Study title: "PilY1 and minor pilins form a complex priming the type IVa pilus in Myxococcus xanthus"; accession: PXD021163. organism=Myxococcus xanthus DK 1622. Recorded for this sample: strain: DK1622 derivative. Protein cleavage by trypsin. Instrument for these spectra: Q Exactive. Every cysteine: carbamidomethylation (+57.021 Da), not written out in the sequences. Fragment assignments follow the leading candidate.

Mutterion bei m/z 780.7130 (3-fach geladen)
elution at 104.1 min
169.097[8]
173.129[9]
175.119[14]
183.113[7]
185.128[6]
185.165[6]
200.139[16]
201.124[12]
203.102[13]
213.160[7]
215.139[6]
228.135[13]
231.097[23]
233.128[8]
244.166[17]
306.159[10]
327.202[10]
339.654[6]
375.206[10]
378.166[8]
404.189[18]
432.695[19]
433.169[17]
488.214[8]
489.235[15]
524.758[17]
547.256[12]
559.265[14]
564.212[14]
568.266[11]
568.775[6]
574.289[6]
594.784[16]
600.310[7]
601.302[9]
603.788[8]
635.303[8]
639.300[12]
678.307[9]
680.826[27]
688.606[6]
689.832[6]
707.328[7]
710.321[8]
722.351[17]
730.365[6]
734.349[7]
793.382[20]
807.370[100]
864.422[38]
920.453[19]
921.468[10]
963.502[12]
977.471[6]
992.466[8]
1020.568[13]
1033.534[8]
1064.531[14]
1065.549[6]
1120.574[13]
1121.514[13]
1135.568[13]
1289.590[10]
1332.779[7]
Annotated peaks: 244.17 -> y2; 375.21 -> y3; 547.26 -> y5; 710.32 -> y6; 807.37 -> y7; 404.19 -> y7^2+; 920.45 -> y8; 1033.53 -> y9; 1120.57 -> y10; 231.10 -> b2; 378.17 -> b3; 707.33 -> b6; 992.47 -> b9; 1121.51 -> b10; 574.29 -> b5-H2O; 1289.59 -> b12-H2O; 203.10 -> a2; 433.17 -> internal PYGD; 564.21 -> internal PYGDM
What it could be: {"TEFTLDN[Deamidated]GLEVSLLPYGDMPK": "fairly high"}
Modified residues: deamidation on N7; Calculated mass: 2339.1243 Da; Error: -3.0 ppm; Organism: Myxococcus xanthus; Precursor neutral mass: 2339.117 Da